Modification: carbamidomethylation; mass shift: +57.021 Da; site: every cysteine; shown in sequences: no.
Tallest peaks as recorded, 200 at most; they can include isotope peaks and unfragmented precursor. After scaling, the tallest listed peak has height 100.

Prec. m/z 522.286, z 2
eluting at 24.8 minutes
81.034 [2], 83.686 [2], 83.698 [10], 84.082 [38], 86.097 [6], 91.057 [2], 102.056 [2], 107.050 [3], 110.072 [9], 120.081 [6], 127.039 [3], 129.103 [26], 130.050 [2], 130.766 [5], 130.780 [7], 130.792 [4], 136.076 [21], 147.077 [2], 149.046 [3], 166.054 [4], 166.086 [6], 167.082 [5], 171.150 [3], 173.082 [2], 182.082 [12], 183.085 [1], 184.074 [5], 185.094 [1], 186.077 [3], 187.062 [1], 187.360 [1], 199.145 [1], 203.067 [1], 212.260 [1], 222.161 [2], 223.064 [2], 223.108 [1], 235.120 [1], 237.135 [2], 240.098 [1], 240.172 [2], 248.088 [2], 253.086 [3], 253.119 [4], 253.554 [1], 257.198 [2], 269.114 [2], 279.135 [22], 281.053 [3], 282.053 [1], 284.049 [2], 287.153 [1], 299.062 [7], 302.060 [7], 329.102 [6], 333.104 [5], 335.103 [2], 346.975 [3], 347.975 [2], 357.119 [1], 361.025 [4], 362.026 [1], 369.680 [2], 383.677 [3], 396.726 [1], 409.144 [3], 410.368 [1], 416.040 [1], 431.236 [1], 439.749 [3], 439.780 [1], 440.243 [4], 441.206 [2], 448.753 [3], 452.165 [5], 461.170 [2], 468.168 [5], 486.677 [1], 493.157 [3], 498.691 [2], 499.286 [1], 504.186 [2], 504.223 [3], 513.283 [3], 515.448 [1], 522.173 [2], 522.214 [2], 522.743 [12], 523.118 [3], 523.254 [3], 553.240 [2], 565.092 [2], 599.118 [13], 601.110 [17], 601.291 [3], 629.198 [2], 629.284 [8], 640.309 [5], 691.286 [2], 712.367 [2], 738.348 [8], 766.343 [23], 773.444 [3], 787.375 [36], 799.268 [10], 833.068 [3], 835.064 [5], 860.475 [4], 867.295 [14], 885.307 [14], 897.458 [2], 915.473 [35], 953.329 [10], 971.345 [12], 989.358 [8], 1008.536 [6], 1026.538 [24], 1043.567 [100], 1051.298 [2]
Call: KKFRSGSSF (0.99)
Modifications: none; Elemental formula: C47H74N14O13; Bond coverage: 5 of 8; Protein match: Phosphatidylinositol 4-phosphate 5-kinase type-1 alpha (PIP5K1A, Q99755); Species: Homo sapiens; Neutral mass: 1042.557 Da; Order not shown by the fragments: R4-S7
Assignments: 1043.567 = p, 84.082 = K-NH3 immonium, 787.375 = y7, 915.473 = y8, 120.081 = F immonium, 166.086 = y1, 640.309 = y6, 860.475 = b8-H2O, 253.119 = y2, 513.283 = p-H2O 2+, 439.749 = b8 2+, 773.444 = b7-H2O, 897.458 = y8-H2O, 240.172 = b2-NH3, 257.198 = b2, 431.236 = b8-NH3 2+

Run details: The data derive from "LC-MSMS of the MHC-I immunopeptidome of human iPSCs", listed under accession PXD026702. The sample was sourced from Homo sapiens. The study profiles MHC class I-presented peptides of human induced pluripotent stem cells to find pluripotency-associated peptides that could serve as shared tumor-specific antigens. Three iPSC lines were analysed either untreated or after interferon gamma treatment to raise MHC-I levels, each in two technical injections. The workflow contained no protease digestion step. Acquisition was done on Q Exactive HF.